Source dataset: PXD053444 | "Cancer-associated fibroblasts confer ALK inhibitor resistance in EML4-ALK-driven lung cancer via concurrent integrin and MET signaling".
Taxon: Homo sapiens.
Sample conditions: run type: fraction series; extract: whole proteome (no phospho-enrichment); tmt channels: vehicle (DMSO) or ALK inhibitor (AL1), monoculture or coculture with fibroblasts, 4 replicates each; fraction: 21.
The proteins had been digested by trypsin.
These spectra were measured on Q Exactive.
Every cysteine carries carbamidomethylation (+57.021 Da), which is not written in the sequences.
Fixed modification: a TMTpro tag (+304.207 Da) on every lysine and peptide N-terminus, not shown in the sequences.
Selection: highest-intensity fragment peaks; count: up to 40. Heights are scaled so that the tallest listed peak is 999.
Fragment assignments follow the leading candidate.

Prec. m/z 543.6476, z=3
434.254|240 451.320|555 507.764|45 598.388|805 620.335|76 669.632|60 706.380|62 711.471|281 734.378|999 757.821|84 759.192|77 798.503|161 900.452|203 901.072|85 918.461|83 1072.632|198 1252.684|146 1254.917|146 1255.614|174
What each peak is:
- b1, 434.254
- y1, 451.320
- y2, 598.388
- b2, 620.335
- a3, 706.380
- y3, 711.471
- b3, 734.378
- y4, 798.503
- b5-H2O, 900.452
- b5, 918.461
Matches:
  EWNPSLFK (very high)
Modified residues: only the fixed ones
Molecular formula: C65[13C]14H119N13[15N]4O19
Calculated monoisotopic mass: 1627.9219 Da
Matched intensity: 77%
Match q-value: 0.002
Source protein: Multidrug resistance-associated protein 1 (ABCC1, P33527)
Protein's organism: Homo sapiens
Precursor neutral mass: 1627.921 Da
Order not fixed by the main ion series: none